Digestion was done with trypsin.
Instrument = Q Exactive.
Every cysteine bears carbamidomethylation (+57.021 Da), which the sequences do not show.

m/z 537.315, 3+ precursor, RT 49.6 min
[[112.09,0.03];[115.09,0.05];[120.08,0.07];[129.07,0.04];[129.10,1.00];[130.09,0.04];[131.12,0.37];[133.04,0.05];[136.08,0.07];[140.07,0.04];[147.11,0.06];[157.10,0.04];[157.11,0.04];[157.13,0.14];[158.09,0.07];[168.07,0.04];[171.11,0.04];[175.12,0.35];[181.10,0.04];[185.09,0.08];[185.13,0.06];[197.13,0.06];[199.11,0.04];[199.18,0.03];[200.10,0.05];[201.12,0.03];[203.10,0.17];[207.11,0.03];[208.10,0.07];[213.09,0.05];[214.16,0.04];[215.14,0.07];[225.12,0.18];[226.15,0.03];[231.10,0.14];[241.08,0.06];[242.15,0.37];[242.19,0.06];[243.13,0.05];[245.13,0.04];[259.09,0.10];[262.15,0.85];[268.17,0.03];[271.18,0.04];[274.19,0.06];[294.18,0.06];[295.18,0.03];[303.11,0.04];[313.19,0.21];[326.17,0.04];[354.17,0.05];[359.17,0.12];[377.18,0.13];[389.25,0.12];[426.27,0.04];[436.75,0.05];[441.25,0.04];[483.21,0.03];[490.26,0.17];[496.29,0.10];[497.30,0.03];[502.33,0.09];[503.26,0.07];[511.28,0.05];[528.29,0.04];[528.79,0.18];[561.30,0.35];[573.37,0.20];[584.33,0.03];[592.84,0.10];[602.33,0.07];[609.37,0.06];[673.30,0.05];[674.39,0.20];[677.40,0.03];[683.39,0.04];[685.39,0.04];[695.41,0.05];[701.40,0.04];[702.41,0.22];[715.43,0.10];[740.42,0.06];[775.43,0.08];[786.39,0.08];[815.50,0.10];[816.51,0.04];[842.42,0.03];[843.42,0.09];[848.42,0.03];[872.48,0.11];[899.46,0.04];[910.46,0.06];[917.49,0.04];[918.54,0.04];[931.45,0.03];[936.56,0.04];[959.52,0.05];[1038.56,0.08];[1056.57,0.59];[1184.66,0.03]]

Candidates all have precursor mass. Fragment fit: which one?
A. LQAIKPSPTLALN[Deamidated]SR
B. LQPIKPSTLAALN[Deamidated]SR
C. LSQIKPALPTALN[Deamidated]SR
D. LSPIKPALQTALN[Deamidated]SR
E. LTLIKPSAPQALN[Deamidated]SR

A, LQAIKPSPTLALN[Deamidated]SR.

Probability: 99%
Interpreted peaks: 112.09 (imm(R-17)), 157.10 (internal PS-28), 157.11 (y1-18), 157.13 (internal AI-28), 158.09 (y1-17), 171.11 (internal PT-28), 175.12 (y1), 181.10 (internal PT-18), 185.09 (internal PS), 185.13 (internal AI), 197.13 (internal TL-18), 199.11 (internal PT), 200.10 (internal QA), 214.16 (a2), 215.14 (internal TL), 225.12 (b2-17), 226.15 (internal KP), 242.15 (b2), 242.19 (internal IK), 245.13 (y2-17), 262.15 (y2), 295.18 (b3-18), 313.19 (b3), 359.17 (y3-18), 377.18 (y3), 426.27 (b4), 436.75 (y8^2), 490.26 (y4), 528.79 (y10^2), 561.30 (y5), 592.84 (y11^2), 674.39 (y6), 740.42 (y14-17^2), 775.43 (y7), 872.48 (y8), 918.54 (b9-18), 959.52 (y9), 1038.56 (y10-18), 1056.57 (y10), 1184.66 (y11)